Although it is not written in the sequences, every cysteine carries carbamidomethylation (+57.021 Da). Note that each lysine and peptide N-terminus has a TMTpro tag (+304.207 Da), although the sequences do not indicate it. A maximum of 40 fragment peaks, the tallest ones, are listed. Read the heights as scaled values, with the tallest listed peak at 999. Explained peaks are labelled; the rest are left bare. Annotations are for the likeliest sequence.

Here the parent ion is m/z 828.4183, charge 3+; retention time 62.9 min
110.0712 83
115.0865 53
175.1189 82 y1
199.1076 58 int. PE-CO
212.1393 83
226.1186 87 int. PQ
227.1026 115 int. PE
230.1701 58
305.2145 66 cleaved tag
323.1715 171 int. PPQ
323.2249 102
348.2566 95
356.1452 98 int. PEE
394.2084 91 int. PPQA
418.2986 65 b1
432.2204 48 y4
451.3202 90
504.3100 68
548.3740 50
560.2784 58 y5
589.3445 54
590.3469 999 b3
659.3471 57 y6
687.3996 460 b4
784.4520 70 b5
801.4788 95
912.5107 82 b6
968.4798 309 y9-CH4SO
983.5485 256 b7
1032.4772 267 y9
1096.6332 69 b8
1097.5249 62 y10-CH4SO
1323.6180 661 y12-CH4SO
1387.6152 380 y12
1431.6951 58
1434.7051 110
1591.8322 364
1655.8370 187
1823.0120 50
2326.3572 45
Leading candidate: IGDPPQALPEEPM(ox)EVQGAER
ID confidence: 99%
Could also be: none found
PTMs: oxidation on M13
Elemental formula: C100[13C]7H172N26[15N]2O37S
Explained intensity: 74%
Cleavages seen: 12 of 19
Observed mass: 2482.233 Da
Order taken from the database: G2-D3, P9-E11, P12-E14, G17-E19

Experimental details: Sample: Rattus norvegicus. Protease for the digest: trypsin. Spectra were acquired on Q Exactive HF.